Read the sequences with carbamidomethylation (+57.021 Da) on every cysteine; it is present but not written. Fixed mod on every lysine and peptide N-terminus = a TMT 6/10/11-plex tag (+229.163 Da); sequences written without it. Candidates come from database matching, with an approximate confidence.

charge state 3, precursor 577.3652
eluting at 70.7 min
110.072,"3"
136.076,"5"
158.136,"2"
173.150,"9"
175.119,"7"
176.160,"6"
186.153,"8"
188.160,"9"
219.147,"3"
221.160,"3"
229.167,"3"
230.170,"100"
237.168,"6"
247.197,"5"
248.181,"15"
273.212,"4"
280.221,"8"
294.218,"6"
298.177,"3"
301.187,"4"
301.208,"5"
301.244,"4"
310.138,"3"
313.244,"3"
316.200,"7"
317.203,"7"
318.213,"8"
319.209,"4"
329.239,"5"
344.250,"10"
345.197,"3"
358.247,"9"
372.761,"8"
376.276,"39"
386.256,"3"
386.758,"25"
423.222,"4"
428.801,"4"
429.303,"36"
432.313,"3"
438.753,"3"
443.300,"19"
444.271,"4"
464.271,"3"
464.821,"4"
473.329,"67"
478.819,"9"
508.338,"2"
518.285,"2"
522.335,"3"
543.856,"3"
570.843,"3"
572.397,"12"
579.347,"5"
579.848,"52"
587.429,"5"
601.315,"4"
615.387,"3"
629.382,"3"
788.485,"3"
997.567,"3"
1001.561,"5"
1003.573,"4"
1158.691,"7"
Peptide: KQGLASDVPK [very high]
PTMs: only the fixed ones
Theoretical neutral mass: 1729.0707 Da
Precursor mass error: +1.8 ppm
Bond coverage: 9 of 9
Species: Emiliania huxleyi
Observed mass: 1729.074 Da
Order not fixed by the main ion series: none
Fragment assignments:
110.072,"3" (unknown)
136.076,"5" (unknown)
158.136,"2" (unknown)
173.150,"9" (unknown)
175.119,"7" (unknown)
176.160,"6" (unknown)
186.153,"8" (unknown)
188.160,"9" (unknown)
219.147,"3" (unknown)
221.160,"3" (unknown)
229.167,"3" (unknown)
230.170,"100" (whole tag)
237.168,"6" (y2++)
247.197,"5" (unknown)
248.181,"15" (unknown)
273.212,"4" (unknown)
280.221,"8" (unknown)
294.218,"6" (b1++)
298.177,"3" (unknown)
301.187,"4" (unknown)
301.208,"5" (unknown)
301.244,"4" (unknown)
310.138,"3" (unknown)
313.244,"3" (unknown)
316.200,"7" (unknown)
317.203,"7" (unknown)
318.213,"8" (unknown)
319.209,"4" (unknown)
329.239,"5" (unknown)
344.250,"10" (unknown)
345.197,"3" (unknown)
358.247,"9" (b2++)
372.761,"8" (unknown)
376.276,"39" (y1)
386.256,"3" (unknown)
386.758,"25" (b3++)
423.222,"4" (unknown)
428.801,"4" (unknown)
429.303,"36" (unknown)
432.313,"3" (unknown)
438.753,"3" (unknown)
443.300,"19" (b4++)
444.271,"4" (unknown)
464.271,"3" (unknown)
464.821,"4" (unknown)
473.329,"67" (y2)
478.819,"9" (b5++)
508.338,"2" (unknown)
518.285,"2" (unknown)
522.335,"3" (b6++)
543.856,"3" (unknown)
570.843,"3" (b7-H2O++)
572.397,"12" (y3)
579.347,"5" (unknown)
579.848,"52" (b7++)
587.429,"5" (b1)
601.315,"4" (unknown)
615.387,"3" (unknown)
629.382,"3" (b8++)
788.485,"3" (unknown)
997.567,"3" (unknown)
1001.561,"5" (unknown)
1003.573,"4" (unknown)
1158.691,"7" (b7)

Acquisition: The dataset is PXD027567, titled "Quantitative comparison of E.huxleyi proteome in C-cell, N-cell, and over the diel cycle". In terms of species, the sample is from Emiliania huxleyi. Proteins were subjected to digestion with trypsin. Mass spectrometer Q Exactive HF, fragmentation HCD.